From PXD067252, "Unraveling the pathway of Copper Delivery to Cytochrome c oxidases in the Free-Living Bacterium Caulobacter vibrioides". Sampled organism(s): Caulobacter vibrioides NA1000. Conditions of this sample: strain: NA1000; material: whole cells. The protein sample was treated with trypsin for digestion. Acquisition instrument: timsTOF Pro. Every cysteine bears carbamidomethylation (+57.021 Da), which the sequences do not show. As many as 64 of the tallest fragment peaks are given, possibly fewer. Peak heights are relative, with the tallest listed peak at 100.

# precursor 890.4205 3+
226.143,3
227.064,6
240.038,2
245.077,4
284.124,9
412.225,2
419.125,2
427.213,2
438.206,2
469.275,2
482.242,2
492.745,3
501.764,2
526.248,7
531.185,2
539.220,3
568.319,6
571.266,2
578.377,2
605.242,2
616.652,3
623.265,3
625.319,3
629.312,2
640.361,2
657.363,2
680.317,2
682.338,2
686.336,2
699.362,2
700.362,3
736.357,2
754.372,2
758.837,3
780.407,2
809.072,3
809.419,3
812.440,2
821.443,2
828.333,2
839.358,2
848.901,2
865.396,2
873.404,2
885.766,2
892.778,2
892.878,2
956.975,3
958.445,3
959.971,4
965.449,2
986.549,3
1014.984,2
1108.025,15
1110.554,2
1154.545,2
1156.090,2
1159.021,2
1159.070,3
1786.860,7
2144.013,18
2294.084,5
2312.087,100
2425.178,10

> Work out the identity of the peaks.
| m/z | ion |
|---|---|
| 412.225 | y3 +QHK |
| 568.319 | y5 +GV |
| 699.362 | y6 +M |
| 812.440 | y7 +I |
| 1786.860 | y16 |
| 958.445 | y17²⁺ +E |
| 1014.984 | y18²⁺ +L |
| 2144.013 | y19 +D |
| 1108.025 | y20²⁺ +A |
| 2312.087 | y21 +P |
| 2425.178 | y22 +L |
| 245.077 | b2 +ED |
| 526.248 | b5 +LPA |
| 754.372 | b7 +DL |
| 1154.545 | b11 |
| 682.338 | y6-NH3 |
| 2294.084 | y21-H2O |
| 227.064 | b2-H2O |
| 623.265 | b6-H2O |
| 736.357 | b7-H2O |
| 865.396 | b8-H2O |
| 284.124 | int(PAD) |
| 625.319 | int(PADLEV) |

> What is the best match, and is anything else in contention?
EDLPADLEVTAWTDDGEIMGVQHK (99%)

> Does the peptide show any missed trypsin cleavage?
Count: 0.

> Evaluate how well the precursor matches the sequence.
A theoretical m/z of 890.4182 puts the error at +2.6 ppm.